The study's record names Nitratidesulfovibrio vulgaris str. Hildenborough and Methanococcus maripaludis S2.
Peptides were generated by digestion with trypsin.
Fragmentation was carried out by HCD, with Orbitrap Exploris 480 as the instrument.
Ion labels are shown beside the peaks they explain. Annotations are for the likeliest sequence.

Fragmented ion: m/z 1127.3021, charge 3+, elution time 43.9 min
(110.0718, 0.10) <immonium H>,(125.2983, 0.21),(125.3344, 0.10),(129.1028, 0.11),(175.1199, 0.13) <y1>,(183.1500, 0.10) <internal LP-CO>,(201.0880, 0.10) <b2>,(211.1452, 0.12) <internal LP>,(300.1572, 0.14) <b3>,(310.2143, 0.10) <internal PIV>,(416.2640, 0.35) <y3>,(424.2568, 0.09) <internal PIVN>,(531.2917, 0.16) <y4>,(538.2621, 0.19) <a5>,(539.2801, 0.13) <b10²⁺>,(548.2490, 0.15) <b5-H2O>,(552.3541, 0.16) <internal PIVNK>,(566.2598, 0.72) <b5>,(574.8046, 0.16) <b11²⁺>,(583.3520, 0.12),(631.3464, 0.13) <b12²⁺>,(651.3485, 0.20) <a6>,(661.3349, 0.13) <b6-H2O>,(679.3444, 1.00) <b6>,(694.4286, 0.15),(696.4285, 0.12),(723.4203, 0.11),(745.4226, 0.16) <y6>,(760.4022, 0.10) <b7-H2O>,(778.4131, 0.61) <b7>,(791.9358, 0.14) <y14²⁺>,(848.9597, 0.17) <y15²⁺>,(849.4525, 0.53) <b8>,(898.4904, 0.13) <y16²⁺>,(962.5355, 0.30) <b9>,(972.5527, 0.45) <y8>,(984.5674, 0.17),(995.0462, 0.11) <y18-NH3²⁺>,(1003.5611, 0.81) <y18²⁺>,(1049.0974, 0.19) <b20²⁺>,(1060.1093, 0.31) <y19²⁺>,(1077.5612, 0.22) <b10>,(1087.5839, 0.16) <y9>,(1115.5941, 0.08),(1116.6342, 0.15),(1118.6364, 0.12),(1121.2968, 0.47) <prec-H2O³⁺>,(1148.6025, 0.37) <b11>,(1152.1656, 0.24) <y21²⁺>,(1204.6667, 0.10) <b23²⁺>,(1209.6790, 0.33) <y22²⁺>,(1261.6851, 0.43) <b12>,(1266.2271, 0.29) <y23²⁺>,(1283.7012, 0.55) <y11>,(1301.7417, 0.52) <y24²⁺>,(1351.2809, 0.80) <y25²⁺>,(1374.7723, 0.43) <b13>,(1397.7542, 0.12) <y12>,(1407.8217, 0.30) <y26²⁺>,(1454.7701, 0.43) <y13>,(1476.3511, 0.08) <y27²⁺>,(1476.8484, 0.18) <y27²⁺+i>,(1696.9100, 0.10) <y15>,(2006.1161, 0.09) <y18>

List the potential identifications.
EAVEHIVALDAILPIVNKGNPVDNLTIDQLR, almost certain, 99%

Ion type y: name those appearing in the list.
y1, y3, y4, y6, y8, y9, y11, y12, y13, y14, y15, y16, y18, y19, y21, y22, y23, y24, y25, y26 and y27.

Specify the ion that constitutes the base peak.
m/z 679.3444 is identified as b6, representing the first 6 residues (EAVEHI), charge 1+.

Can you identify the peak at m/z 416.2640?
m/z 416.2640 is due to y3, that is, the last 3 residues (QLR), charge 1+.